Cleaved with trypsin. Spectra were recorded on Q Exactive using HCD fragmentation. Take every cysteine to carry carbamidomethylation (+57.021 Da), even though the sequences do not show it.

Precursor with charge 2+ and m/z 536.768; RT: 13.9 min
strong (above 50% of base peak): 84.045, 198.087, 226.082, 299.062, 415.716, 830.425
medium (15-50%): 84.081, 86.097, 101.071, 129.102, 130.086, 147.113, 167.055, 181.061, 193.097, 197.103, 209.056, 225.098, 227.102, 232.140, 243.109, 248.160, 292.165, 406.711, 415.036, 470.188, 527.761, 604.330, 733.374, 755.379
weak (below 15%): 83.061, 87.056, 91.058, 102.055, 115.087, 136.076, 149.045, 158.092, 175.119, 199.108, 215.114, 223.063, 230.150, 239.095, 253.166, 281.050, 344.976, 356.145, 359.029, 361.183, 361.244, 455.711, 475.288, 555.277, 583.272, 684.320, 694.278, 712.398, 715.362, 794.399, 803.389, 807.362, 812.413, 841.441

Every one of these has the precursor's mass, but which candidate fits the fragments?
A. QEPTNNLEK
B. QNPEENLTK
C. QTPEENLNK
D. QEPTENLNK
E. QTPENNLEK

The answer is B.

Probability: 99%
Labelled peaks: 830.425: y7 | 415.716: y7^2+ | 84.045: immonium E-H2O | 226.082: b2-NH3 | 225.098: b2-H2O | 129.102: y1-H2O | 147.113: y1 | 86.097: immonium L/I | 243.109: b2 | 84.081: immonium K-NH3 | 527.761: parent-H2O^2+ | 101.071: a1 | 248.160: y2 | 604.330: y5 | 130.086: y1-NH3 | 733.374: y6 | 406.711: y7-H2O^2+ | 227.102: internal PE | 470.188: internal NPEE | 475.288: y4 | 215.114: a2 | 583.272: internal PEENL | 356.145: internal PEE | 694.278: b6-H2O | 199.108: internal PE-CO | 715.362: y6-H2O | 87.056: immonium N | 812.413: y7-H2O | 807.362: b7-H2O | 102.055: immonium E | 361.244: y3 | 684.320: internal PEENLT | 230.150: y2-H2O